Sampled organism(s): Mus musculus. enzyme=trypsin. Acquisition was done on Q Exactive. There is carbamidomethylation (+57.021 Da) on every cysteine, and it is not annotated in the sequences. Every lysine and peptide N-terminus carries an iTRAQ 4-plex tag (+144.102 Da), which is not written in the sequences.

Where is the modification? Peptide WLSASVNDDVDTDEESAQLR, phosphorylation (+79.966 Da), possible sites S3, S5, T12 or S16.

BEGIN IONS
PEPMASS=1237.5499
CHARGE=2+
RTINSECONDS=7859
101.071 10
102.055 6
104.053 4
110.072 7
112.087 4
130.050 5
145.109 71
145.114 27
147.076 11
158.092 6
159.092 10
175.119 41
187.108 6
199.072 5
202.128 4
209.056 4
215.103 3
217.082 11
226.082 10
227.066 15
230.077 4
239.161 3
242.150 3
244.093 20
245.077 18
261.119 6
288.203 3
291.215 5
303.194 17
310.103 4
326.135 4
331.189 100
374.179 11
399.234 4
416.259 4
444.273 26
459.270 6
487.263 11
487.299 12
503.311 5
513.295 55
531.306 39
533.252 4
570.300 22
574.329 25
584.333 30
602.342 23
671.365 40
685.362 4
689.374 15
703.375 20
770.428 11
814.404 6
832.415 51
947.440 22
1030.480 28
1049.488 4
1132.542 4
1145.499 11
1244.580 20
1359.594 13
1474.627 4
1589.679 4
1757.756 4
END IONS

y(5) at 574.329, y(7) at 832.415 and y(8) at 947.440 can be explained by T12 but not by S16. Fits T12, not S5: b(5) at 689.374 and b(9) at 1132.542. What is seen for b(3) at 531.306, b(4) at 602.342 and b(5) at 689.374 fits T12 and does not fit S3. So it is T12: WLSASVNDDVDT(ph)DEESAQLR.

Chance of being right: 99%
Peak annotations: {"101.07": "Imm-Q", "102.06": "Imm-E", "112.09": "Imm-R-NH3", "145.11": "tag ion", "158.09": "y(1)-NH3", "159.09": "Imm-W", "175.12": "y(1)", "187.11": "internal SV", "199.07": "internal ES-H2O", "215.10": "internal DV", "217.08": "internal ES", "227.07": "internal DE-H2O", "230.08": "internal ND", "242.15": "internal QL", "245.08": "internal DE", "288.20": "y(2)", "303.19": "a(1)", "331.19": "b(1)", "399.23": "y(3)-NH3", "416.26": "y(3)", "444.27": "b(2)", "487.30": "y(4)", "503.31": "a(3)", "513.30": "b(3)-H2O", "531.31": "b(3)", "574.33": "y(5)", "584.33": "b(4)-H2O", "602.34": "b(4)", "671.37": "b(5)-H2O", "685.36": "y(6)-H2O", "689.37": "b(5)", "703.38": "y(6)", "770.43": "b(6)-H2O", "814.40": "y(7)-H2O", "832.42": "y(7)", "947.44": "y(8)", "1030.48": "y(9)-H3PO4", "1132.54": "b(9)", "1145.50": "y(10)-H3PO4", "1244.58": "y(11)-H3PO4", "1359.59": "y(12)-H3PO4", "1474.63": "y(13)-H3PO4"}